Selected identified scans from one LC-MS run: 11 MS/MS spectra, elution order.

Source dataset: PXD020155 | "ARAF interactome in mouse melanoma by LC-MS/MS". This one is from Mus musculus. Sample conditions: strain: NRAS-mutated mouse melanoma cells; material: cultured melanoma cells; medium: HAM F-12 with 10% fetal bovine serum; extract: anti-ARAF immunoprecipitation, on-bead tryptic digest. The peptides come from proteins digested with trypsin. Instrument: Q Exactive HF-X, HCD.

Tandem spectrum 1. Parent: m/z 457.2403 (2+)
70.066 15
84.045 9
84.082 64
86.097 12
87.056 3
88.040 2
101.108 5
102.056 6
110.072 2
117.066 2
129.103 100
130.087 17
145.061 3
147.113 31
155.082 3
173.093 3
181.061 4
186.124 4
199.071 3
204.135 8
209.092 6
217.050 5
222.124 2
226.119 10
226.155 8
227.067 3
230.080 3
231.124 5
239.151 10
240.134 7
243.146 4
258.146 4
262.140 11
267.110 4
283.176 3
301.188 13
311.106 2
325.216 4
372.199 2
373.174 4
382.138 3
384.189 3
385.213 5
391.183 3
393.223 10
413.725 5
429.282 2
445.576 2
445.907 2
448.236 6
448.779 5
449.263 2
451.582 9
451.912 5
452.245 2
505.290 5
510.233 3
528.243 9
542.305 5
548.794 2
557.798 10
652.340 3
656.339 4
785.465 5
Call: SGLKHEDK
ID confidence: 99%
Other candidates: none in contention
Matched intensity: 63%; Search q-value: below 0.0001; Neutral mass: 912.466 Da
What each peak is:
ion	m/z
imm(E-H2O)	84.045
imm(K-NH3)	84.082
imm(L/I)	86.097
imm(D)	88.040
imm(K)	101.108
imm(E)	102.056
imm(H)	110.072
a2	117.066
y1-H2O	129.103
y1-NH3	130.087
b2	145.061
y1	147.113
b3-H2O	240.134
b3	258.146
y2	262.140
y3-H2O	373.174
int HED	382.138
b7 2+	384.189
y6 2+	385.213
y3	391.183
y7 2+	413.725
parent-H2O 2+	448.236
b5-H2O	505.290
y4-H2O	510.233
y4	528.243
b6	652.340
y5	656.339

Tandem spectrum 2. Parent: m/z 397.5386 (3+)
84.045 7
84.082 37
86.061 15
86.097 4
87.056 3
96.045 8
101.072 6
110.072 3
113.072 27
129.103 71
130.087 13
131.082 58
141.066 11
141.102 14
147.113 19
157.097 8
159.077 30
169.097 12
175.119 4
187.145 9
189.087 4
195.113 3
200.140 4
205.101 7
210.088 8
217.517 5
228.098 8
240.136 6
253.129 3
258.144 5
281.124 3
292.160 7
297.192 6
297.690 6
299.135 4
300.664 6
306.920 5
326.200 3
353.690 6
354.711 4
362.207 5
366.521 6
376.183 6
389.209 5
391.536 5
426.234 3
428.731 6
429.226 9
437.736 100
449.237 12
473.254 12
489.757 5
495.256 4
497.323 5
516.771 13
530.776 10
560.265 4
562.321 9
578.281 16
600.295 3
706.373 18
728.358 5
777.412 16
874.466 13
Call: GTSAPAKESSQK
ID confidence: 99%
Other candidates: none in contention
Matched intensity: 75%; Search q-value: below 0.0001; Neutral mass: 1189.594 Da
What each peak is:
ion	m/z
imm(E-H2O)	84.045
imm(K-NH3)	84.082
imm(Q)	101.072
y1-H2O	129.103
y1-NH3	130.087
a2	131.082
b2-H2O	141.066
int AP-CO	141.102
y1	147.113
b2	159.077
int AP	169.097
int TS	189.087
int AK	200.140
b3-H2O	228.098
int APA	240.136
y2-NH3	258.144
int PAK	297.192
b4-H2O	299.135
y6 2+	353.690
y3	362.207
y7 2+	389.209
parent-H2O 3+	391.536
int PAKE	426.234
y8-H2O 2+	428.731
y8-NH3 2+	429.226
y8 2+	437.736
y4	449.237
y9 2+	473.254
y10 2+	516.771
y5-H2O	560.265
y5	578.281
int PAKESS	600.295
y6	706.373
y7	777.412
y8	874.466

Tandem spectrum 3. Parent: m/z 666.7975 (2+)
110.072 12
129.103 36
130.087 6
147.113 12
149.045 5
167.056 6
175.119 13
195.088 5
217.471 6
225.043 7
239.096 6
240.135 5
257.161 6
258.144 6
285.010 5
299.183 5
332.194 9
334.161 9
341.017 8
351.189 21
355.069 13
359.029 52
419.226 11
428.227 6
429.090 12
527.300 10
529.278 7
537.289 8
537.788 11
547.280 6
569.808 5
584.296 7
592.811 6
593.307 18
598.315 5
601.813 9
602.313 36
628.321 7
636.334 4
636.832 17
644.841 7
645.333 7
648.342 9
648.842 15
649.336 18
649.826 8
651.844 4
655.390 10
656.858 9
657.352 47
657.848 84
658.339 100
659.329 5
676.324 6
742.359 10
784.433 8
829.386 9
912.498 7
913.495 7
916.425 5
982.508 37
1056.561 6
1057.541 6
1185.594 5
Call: TGSGGGSSGGGGAGPGGR
ID confidence: 90%
Other candidates: none in contention
Matched intensity: 5%; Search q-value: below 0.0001; Neutral mass: 1331.580 Da
What each peak is:
ion	m/z
y1	175.119
y8	628.321
y10	742.359
y11	829.386
y12	916.425
Probably co-isolated: AAREVKEQSGQK (2+), giving y1 147.113, b3 299.183, y3 332.194, y4 419.226, b4 428.227, y5 547.280, b6 655.390, y6 676.324, b7 784.433

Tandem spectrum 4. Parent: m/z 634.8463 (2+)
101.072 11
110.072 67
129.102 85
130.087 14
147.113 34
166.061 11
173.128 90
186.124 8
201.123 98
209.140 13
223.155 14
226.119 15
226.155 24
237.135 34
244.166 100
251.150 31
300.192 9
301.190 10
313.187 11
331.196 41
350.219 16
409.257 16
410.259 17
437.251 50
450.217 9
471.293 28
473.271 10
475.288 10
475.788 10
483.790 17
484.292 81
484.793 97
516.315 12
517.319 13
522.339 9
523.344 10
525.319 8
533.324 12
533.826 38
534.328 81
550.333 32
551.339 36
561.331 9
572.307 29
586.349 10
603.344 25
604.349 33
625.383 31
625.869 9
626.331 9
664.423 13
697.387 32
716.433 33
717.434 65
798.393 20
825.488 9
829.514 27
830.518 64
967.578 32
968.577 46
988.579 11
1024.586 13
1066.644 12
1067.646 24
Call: KGSALDPEPQVK
ID confidence: 90%
Other candidates: none in contention
Matched intensity: 14%; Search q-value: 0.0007; Neutral mass: 1267.678 Da
What each peak is:
ion	m/z
imm(Q)	101.072
y1-H2O	129.102
y1-NH3	130.087
y1	147.113
b2	186.124
y4	471.293
b6	572.307
parent-NH3 2+	626.331
y6	697.387
b8	798.393
Probably co-isolated: TVVHLLSGKSPK (2+), giving b2 201.123, y2 244.166, b3 300.192, y3 331.196, b4 437.251, y5 516.315, b5 550.333, y6 603.344, y7 716.433, y8 829.514

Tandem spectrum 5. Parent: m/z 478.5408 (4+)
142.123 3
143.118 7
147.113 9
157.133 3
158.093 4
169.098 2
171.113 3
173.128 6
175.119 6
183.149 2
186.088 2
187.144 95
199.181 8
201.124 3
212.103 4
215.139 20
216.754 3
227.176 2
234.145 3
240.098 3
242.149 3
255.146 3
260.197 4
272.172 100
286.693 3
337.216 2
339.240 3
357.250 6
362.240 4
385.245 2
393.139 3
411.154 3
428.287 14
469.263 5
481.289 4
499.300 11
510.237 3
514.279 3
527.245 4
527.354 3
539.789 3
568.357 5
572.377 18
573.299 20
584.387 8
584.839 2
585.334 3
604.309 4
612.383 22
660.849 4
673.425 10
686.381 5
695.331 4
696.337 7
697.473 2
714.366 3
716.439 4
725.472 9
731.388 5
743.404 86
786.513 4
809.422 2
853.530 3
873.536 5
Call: QRITILQNASITPIKSK
ID confidence: 99%
Other candidates: none in contention
Matched intensity: 21%; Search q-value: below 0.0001; Neutral mass: 1910.134 Da
What each peak is:
ion	m/z
y1	147.113
y2	234.145
y5 2+	286.693
y6 2+	337.216
y3	362.240
y7-NH3 2+	385.245
b4-H2O	481.289
b4	499.300
y5	572.377
a5	584.387
y11-H2O 2+	584.839
y11-NH3 2+	585.334
b5	612.383
y6	673.425
a6	697.473
b6	725.472
y7	786.513
b7	853.530
y8	873.536

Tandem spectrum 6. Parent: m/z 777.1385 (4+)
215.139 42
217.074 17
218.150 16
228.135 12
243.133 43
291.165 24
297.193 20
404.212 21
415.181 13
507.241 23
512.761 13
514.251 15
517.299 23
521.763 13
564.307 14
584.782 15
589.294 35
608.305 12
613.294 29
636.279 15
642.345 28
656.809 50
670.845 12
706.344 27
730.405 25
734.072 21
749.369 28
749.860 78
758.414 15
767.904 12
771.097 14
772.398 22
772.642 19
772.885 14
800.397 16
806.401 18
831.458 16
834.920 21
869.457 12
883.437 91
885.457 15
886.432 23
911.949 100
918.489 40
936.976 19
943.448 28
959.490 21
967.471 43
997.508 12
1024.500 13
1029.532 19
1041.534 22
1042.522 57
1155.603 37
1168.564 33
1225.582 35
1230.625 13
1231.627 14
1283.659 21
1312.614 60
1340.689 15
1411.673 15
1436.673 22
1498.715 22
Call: IEGDVKGGQTGLQGPGLSVSGPQGHLESESGK
ID confidence: 99%
Other candidates: none in contention
Matched intensity: 71%; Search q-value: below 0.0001; Neutral mass: 3104.525 Da
What each peak is:
ion	m/z
a2	215.139
b2	243.133
y3	291.165
b4	415.181
y5	507.241
b11-H2O 2+	512.761
b5	514.251
b11 2+	521.763
y11 2+	584.782
y18 3+	589.294
y19 3+	608.305
y12 2+	613.294
y6	636.279
b6	642.345
y13 2+	656.809
b14 2+	670.845
y14 2+	706.344
y7	749.369
y15 2+	749.860
parent-H2O 4+	772.642
parent-NH3 4+	772.885
y16 2+	806.401
y17 2+	834.920
y18 2+	883.437
y8	886.432
y19 2+	911.949
y9	943.448
b10-H2O	967.471
b11-H2O	1024.500
b11	1042.522
b12	1155.603
y11	1168.564
y12	1225.582
b13	1283.659
y13	1312.614
b14	1340.689
y14	1411.673
y15	1498.715

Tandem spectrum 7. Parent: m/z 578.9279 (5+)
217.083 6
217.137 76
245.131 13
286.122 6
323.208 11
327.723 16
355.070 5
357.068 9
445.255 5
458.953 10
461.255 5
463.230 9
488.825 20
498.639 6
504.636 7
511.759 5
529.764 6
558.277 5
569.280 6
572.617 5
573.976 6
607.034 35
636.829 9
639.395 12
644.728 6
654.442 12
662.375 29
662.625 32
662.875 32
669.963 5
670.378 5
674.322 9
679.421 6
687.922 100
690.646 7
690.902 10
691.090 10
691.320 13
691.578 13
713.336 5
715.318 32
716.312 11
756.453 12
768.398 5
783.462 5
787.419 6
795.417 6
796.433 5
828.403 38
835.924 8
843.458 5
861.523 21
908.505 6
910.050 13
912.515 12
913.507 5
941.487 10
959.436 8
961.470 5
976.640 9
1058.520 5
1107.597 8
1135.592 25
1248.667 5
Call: MISGRPAMDIPPIHPGMIPPKPLIRR
ID confidence: 90%
Other candidates: none in contention
Matched intensity: 47%; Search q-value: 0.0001; Neutral mass: 2889.603 Da
What each peak is:
ion	m/z
a2	217.137
b2	245.131
int PGM	286.122
int PPK	323.208
y5 2+	327.723
int PPIH	445.255
y12 3+	458.953
y8 2+	488.825
y13 3+	504.636
y16 3+	607.034
y11 2+	639.395
y17 3+	644.728
y5	654.442
y12-NH3 2+	679.421
y12 2+	687.922
y13 2+	756.453
b16 2+	835.924
y15 2+	861.523
y16 2+	910.050
b9	959.436
y8	976.640

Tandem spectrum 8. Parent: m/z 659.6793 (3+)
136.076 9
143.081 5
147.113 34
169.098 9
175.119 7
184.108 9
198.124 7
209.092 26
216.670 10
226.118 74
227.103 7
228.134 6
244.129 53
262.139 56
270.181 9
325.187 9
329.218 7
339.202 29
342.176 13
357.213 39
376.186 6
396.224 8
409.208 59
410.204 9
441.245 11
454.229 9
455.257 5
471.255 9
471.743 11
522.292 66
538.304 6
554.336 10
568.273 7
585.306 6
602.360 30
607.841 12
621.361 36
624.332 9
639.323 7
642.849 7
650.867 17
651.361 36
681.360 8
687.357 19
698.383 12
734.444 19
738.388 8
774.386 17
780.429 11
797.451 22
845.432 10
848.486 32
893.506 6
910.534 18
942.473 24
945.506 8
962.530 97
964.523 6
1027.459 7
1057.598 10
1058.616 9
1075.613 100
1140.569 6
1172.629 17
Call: AAAPVQAVEPTPASPWTQR
ID confidence: 90%
Other candidates: none in contention
Matched intensity: 8%; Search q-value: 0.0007; Neutral mass: 1976.016 Da
What each peak is:
ion	m/z
b2	143.081
y1	175.119
y8 2+	471.743
b6	538.304
y5	687.357
y6	774.386
y7	845.432
y8	942.473
y10	1140.569
Probably co-isolated: DKLNNLVLFDK (2+), giving y1 147.113, b2 244.129, y2 262.139, b3 357.213, y3 409.208, b4 471.255, y4 522.292, y5 621.361, b6 698.383, y6 734.444, b7 797.451, y7 848.486, b8 910.534, y8 962.530, b9 1057.598, y9 1075.613, b10 1172.629

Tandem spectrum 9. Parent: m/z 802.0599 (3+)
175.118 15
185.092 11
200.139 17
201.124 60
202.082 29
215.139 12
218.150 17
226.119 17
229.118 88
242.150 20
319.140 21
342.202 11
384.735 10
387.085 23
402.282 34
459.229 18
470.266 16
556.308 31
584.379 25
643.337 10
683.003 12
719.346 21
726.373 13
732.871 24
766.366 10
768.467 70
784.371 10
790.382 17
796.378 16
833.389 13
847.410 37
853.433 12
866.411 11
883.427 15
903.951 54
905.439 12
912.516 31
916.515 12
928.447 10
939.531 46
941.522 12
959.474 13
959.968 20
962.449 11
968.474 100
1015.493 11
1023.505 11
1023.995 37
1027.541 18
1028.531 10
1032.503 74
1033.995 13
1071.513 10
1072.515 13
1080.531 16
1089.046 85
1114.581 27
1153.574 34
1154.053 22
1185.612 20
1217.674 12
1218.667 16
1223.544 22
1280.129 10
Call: NSSPSISPNTSFASDGSPSPLGGIK
ID confidence: 90%
Other candidates: none in contention
Matched intensity: 17%; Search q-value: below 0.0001; Neutral mass: 2403.158 Da
What each peak is:
ion	m/z
b2	202.082
y8 2+	384.735
y6	584.379
y8	768.467
parent-NH3 3+	796.378
b9-H2O	866.411
y10	912.516
y11	1027.541
y12	1114.581
y13	1185.612

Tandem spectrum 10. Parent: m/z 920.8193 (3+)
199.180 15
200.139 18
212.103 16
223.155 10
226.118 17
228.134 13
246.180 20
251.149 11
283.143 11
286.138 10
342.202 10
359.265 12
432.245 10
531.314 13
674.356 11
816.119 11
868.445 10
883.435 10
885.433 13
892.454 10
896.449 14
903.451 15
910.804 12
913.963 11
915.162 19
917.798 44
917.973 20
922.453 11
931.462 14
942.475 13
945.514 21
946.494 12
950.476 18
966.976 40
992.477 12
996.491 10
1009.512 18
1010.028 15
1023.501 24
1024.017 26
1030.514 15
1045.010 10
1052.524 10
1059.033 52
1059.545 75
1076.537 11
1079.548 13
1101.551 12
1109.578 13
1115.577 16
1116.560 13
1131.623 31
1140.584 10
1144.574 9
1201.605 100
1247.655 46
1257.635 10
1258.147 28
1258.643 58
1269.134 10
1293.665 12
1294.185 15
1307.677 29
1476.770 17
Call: AGADEERAETARLSSFIGAIAIGDLVK
ID confidence: 90%
Other candidates: none in contention
Matched intensity: 33%; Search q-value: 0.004; Neutral mass: 2759.436 Da
What each peak is:
ion	m/z
y2	246.180
int IGD	286.138
y3	359.265
y5	531.314
b18-H2O 2+	922.453
b18 2+	931.462
b19 2+	966.976
b21 2+	1059.033
b22 2+	1115.577
b24 2+	1201.605
b25 2+	1258.147
b25 2+ 13C	1258.643
b26 2+	1307.677

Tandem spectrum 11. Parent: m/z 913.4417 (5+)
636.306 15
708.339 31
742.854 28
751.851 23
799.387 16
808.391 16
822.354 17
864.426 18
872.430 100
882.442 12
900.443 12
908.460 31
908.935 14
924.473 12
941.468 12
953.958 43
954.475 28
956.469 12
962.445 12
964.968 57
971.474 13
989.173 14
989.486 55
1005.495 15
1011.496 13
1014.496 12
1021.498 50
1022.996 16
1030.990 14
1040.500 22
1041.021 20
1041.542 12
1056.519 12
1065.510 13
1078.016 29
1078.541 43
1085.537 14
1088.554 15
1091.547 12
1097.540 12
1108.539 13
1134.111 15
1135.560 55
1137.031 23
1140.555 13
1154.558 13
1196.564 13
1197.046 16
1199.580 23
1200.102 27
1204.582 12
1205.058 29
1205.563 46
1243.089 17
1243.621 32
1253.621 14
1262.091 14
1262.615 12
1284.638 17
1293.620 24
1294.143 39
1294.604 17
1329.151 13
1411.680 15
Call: SDRYYHGPTPIQSLQYATSQDIINSFQSIRQEMEAYTPK
ID confidence: 90%
Other candidates: none in contention
Matched intensity: 50%; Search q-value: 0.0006; Neutral mass: 4562.172 Da
What each peak is:
ion	m/z
b16 3+	636.306
b12 2+	708.339
b13-H2O 2+	742.854
b13 2+	751.851
b14-H2O 2+	799.387
b14 2+	808.391
b6	822.354
y14 2+	864.426
b15 2+	872.430
b16 2+	953.958
y16 2+	964.968
b17 2+	989.486
y17 2+	1021.498
b18-H2O 2+	1030.990
y19 2+	1135.560
b21-NH3 2+	1196.564
y20 2+	1199.580
b21 2+	1205.058
b21 2+ 13C	1205.563
y21 2+	1243.089
y22-H2O 2+	1284.638
y22 2+	1293.620
y23 2+	1329.151